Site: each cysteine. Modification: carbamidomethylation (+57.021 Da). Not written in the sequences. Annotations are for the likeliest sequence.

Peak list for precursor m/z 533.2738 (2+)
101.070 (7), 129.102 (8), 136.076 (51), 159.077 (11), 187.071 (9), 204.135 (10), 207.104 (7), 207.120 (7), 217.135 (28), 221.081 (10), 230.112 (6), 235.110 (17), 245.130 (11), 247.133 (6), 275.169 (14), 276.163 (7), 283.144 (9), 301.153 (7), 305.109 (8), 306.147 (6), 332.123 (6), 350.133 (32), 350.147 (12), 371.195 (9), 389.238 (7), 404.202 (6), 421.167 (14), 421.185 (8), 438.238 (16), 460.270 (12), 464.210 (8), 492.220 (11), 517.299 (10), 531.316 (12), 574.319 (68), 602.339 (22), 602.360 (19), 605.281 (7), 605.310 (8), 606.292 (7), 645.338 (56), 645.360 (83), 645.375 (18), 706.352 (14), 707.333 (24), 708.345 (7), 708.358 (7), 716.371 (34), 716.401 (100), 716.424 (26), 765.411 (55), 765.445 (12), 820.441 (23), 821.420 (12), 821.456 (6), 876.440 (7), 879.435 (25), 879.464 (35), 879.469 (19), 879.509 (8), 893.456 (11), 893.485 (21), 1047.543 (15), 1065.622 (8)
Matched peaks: 204.135 (y2), 275.169 (y3), 517.299 (y5), 574.319 (y6), 645.360 (y7), 716.401 (y8), 879.464 (y9), 187.071 (b2), 350.133 (b3), 421.167 (b4), 129.102 (y1-H2O), 332.123 (b3-H2O), 159.077 (a2), 306.147 (int AYA), 371.195 (int AGLE), 136.076 (Y immonium)
Best match: DAYAAGLEAGK 90%
Calculated mass: 1064.5138 Da
Neutral mass: 1064.533 Da

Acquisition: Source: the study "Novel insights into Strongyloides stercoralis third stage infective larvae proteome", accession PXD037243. The sample originates from Strongyloides stercoralis. Conditions of this sample: material: infective third-stage larvae (iL3); time: 3 days agar plate culture; extract: RapiGest SF in TEAB lysate, tryptic digest. The digesting enzyme was trypsin. MS instrument: TripleTOF 5600.